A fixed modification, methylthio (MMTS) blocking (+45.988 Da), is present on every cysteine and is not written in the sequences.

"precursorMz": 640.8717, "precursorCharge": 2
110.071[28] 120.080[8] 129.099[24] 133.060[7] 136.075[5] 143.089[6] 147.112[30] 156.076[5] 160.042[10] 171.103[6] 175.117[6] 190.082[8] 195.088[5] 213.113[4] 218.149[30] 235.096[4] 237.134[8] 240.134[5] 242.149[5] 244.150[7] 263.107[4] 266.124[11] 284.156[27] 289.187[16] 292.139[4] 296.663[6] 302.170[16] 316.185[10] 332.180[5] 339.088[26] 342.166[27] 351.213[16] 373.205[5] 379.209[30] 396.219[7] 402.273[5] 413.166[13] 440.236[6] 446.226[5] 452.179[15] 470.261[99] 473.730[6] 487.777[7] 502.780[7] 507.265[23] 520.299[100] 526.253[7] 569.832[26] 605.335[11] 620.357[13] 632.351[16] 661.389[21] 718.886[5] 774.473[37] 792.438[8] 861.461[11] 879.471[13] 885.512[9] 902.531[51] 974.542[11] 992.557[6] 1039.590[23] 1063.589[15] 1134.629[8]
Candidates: {"AAVHQLTASLAAK": 0.99}
Modifications: none | Formula: C56H97N17O17 | Matched intensity: 60% | Bond coverage: 10 of 12 | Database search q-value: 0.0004 | Source protein: Dihydropteridine reductase (HPBE_LOCUS19914, A0A3P8C8G3) | Residues: 147-159 | Species: Heligmosomoides polygyrus
Ion assignments: {"147.112": "y1", "218.149": "y2", "289.187": "y3", "402.273": "y4", "661.389": "y7", "774.473": "y8", "902.531": "y9", "1039.590": "y10", "520.299": "y10++", "569.832": "y11++", "242.149": "b3", "379.209": "b4", "507.265": "b5", "620.357": "b6", "792.438": "b8", "879.471": "b9", "440.236": "b9++", "992.557": "b10", "1063.589": "b11", "1134.629": "b12", "885.512": "y9-NH3", "302.170": "b6-NH3++", "861.461": "b9-H2O", "974.542": "b10-H2O", "487.777": "b10-H2O++", "351.213": "a4", "632.351": "prec-NH3++", "237.134": "internal VH", "266.124": "internal HQ", "373.205": "internal LTAS", "110.071": "imm. H"}

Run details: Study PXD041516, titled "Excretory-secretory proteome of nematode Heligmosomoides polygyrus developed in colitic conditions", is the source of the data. Origin (species): Heligmosomoides polygyrus bakeri. Conditions of this sample: material: excretory-secretory products; time: L4 stage (6 days post infection). Cleavage enzyme: trypsin. Instrument used: LTQ Orbitrap Elite.